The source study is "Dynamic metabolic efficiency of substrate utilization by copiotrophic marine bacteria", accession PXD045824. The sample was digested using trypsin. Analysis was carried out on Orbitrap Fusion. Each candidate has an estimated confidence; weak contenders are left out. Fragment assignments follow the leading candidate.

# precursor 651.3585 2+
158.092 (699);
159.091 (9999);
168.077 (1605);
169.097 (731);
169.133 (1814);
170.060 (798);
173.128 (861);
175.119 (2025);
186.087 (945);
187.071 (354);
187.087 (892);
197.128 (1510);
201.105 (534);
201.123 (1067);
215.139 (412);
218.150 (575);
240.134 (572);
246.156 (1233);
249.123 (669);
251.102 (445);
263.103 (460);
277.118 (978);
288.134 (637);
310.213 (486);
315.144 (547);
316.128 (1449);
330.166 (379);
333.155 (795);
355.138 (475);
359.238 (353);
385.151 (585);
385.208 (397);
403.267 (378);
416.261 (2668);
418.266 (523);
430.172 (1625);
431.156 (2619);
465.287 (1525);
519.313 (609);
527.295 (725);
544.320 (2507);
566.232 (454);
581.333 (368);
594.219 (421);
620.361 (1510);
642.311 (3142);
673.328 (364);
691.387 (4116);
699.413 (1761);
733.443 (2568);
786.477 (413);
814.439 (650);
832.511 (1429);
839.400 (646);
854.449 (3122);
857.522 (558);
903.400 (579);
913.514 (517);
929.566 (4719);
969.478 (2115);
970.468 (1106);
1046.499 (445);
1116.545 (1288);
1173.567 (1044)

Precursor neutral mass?
Multiplying (m/z − 1.00728) by 2 gives a neutral mass of 1300.702 Da.

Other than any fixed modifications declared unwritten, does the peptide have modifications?
No reportable modification.

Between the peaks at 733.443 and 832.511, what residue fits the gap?
Gap: 99.068 | Match: valine (V) | Residue mass: 99.068

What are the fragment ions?
218.15	y2 +AK
418.27	y4 +SI
519.31	y5 +T
620.36	y6 +T
733.44	y7 +L
832.51	y8 +V
929.57	y9 +P
465.29	y9++
187.07	b2 +AD
201.12	y2-NH3
355.14	b3-H2O
310.21	internal PVL
159.09	Imm-W

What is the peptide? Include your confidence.
ADWPVLTTSIAK (confidence 0.99)
Further peaks fit a co-eluting peptide: QGFDYFQGIAR (2+), giving y1 175.12, b2 186.09, y2 246.16, b3 333.16, y3 359.24, y4 416.26, y5 544.32, y6 691.39, y7 854.45, y8 969.48, y9 1116.55, y10 1173.57